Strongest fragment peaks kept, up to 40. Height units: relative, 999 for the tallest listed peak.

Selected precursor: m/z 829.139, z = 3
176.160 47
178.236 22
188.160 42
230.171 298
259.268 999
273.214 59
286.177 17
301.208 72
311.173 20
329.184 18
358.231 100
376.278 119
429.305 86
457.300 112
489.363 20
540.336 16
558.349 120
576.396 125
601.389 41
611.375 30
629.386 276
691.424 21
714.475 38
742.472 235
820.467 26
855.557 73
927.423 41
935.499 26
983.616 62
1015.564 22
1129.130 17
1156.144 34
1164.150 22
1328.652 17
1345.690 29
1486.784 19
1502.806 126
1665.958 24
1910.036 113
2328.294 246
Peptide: [TMT6plex]-AGVTAIIQPGGSIRDEDSIK[TMT6plex]
Confidence in the match: 99%
Lower-ranked matches: none close
PTMs: a TMT 6/10/11-plex tag on the N-terminus and a TMT 6/10/11-plex tag on K20 | Chemical formula: C102[13C]8H187N27[15N]2O35 | Backbone bonds with an ion: 14 of 19 | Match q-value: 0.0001 | Taxon: Bacillus subtilis | Order not shown by the fragments: P9-R14
Peak assignments:
  230.171 whole tag
  629.386 b5
  742.472 b6
  1502.806 y12
  576.396 y3
  558.349 b4
  376.278 y1
  1910.036 b17
  457.300 b3
  358.231 b2
  429.305 a3
  855.557 b7
  301.208 b1
  983.616 b8
  273.214 a1
  601.389 a5
  714.475 a6
  611.375 b5-H2O
  820.467 y5
  935.499 y6
  1665.958 b15
  691.424 y4
  489.363 y2
  329.184 GVTA internal
  286.177 TAI internal
  540.336 b4-H2O

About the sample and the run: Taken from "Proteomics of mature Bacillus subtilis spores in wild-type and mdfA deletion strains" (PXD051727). Species: Bacillus subtilis PY79. Recorded for this sample: strain: PY79; material: mature spores; extract: high pH reversed-phase peptide fraction; fraction: 4. Cleaved with trypsin. Measurements were performed with Orbitrap Fusion as the instrument.